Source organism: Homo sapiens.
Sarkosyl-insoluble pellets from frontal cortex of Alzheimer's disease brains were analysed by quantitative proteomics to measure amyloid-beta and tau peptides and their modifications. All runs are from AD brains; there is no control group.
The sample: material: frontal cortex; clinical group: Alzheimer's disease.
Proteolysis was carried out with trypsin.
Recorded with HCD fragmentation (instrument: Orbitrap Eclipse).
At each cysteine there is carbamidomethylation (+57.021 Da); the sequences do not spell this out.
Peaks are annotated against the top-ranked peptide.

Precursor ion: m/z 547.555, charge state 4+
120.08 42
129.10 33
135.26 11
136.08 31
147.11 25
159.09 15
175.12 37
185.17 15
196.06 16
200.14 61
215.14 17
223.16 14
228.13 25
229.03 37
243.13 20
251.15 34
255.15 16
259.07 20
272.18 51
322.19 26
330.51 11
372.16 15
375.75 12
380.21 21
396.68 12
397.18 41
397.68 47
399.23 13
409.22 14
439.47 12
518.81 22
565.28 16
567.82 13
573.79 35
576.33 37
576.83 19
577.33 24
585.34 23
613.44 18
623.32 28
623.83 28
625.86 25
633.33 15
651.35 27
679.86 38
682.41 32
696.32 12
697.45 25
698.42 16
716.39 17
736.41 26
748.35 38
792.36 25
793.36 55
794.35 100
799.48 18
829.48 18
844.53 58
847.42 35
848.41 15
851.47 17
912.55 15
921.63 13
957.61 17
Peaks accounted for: [(175.12, "y1 +R"), (633.33, "y5"), (748.35, "y6 +D"), (847.42, "y7 +V"), (573.79, "y10(2+) +GNK"), (623.32, "y11(2+) +V"), (679.86, "y12(2+) +L"), (736.41, "y13(2+) +I"), (716.39, "b6"), (829.48, "b7 +I"), (565.28, "y10-17(2+)"), (399.23, "VGNK internal"), (136.08, "Y immonium"), (623.83, "y11(2+)+i")]
Peptide: YEKVPVILVGNKVDLESER 0.90
PTMs: none; Matched intensity: 23%; Cleavages seen: 8 of 18; Protein: Ras-related protein Rap-2a (RAP2A, P10114); Residues: 106-124; Protein's organism: Homo sapiens; Precursor neutral mass: 2186.191 Da